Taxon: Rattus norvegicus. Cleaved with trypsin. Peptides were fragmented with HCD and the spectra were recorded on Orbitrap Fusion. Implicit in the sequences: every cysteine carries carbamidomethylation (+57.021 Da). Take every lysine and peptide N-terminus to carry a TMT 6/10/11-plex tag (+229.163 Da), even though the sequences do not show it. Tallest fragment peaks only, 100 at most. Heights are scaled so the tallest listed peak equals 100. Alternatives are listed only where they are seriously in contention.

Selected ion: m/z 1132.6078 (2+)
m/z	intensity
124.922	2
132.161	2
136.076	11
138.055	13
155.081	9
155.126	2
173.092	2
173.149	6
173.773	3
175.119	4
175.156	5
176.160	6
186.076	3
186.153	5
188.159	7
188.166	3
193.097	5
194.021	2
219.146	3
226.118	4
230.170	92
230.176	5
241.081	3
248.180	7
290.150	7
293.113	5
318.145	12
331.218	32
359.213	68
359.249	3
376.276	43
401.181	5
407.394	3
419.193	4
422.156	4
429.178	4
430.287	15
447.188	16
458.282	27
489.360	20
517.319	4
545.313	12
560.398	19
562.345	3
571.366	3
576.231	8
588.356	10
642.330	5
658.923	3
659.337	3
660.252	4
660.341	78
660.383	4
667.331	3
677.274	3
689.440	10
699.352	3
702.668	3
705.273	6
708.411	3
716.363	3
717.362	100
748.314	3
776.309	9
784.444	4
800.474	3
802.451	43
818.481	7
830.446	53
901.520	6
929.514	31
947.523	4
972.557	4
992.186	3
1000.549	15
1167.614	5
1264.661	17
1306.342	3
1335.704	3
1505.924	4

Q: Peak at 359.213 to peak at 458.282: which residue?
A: The peaks are 99.069 apart, matching valine (V) with residue mass 99.068.

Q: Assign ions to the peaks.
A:
| m/z | ion |
|---|---|
| 136.076 | immonium Y |
| 155.081 | internal PG |
| 226.118 | internal APG |
| 230.170 | tag ion |
| 293.113 | internal YE |
| 318.145 | internal PGY |
| 331.218 | a1 |
| 359.213 | b1 |
| 359.249 | y1-NH3 |
| 376.276 | y1 |
| 422.156 | internal YEE |
| 430.287 | a2 |
| 447.188 | internal PGYE |
| 458.282 | b2 |
| 489.360 | y2 |
| 517.319 | a3 |
| 545.313 | b3 |
| 560.398 | y3 |
| 576.231 | internal PGYEE |
| 642.330 | b4-H2O |
| 660.341 | b4 |
| 689.440 | y4 |
| 699.352 | b5-H2O |
| 705.273 | internal PGYEEE |
| 717.362 | b5 |
| 800.474 | y5-H2O |
| 802.451 | a6 |
| 818.481 | y5 |
| 830.446 | b6 |
| 901.520 | a7 |
| 929.514 | b7 |
| 947.523 | y6 |
| 972.557 | a8 |
| 1000.549 | b8 |
| 1167.614 | y8 |
| 1264.661 | y9 |
| 1335.704 | y10 |

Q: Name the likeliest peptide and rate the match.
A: EVSDGIVAPGYEEEALK
Estimated probability: 99%
Alternative assignments: nothing close

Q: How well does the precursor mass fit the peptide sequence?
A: Using the theoretical m/z of 1132.6067, one obtains an error of +0.9 ppm.

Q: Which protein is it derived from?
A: Bifunctional purine biosynthesis protein ATIC (Atic, O35567), residues 336 to 352.

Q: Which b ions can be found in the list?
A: b1, b2, b3, b4, b5, b6, b7 and b8.